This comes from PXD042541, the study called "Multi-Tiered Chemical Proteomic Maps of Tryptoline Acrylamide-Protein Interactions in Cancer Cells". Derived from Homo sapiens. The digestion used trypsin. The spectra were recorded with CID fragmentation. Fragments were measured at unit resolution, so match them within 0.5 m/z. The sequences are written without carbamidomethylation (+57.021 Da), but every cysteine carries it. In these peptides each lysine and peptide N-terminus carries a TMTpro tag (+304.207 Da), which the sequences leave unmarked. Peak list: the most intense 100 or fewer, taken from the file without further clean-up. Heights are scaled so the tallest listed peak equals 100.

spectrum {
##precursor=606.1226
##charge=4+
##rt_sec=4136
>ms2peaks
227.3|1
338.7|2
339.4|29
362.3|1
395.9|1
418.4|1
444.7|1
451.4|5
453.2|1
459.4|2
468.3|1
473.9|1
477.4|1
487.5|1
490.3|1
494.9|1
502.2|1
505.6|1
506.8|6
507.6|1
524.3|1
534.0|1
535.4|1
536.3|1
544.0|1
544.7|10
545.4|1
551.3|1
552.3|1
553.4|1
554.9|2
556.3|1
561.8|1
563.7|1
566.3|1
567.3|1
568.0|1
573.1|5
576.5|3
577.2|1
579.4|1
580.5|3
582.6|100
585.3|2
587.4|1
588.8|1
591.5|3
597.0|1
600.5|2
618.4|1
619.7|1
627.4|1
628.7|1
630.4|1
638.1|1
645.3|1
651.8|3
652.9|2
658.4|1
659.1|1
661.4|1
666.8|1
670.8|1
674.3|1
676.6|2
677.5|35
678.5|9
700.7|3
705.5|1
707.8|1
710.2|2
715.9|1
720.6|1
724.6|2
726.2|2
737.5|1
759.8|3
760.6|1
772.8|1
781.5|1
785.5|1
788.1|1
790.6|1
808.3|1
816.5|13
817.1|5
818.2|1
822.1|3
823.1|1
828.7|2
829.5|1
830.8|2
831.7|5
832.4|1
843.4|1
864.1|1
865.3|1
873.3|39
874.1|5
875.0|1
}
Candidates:
#1 IKEEPVNVNIPEK | 99%
Modified residues: only the fixed ones
Chemical formula: C91[13C]21H188N20[15N]6O31
Monoisotopic mass: 2420.4460 Da
Bonds covered: 6 of 12
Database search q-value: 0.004
Measured neutral mass: 2420.461 Da
Order taken from the database: I1-N7
Peak labels:
451.4,y1
580.5,y2
677.5,y3
339.4,y3²⁺
710.2,b7²⁺
759.8,b8²⁺
816.5,b9²⁺
873.3,b10²⁺
678.5,y3 isotope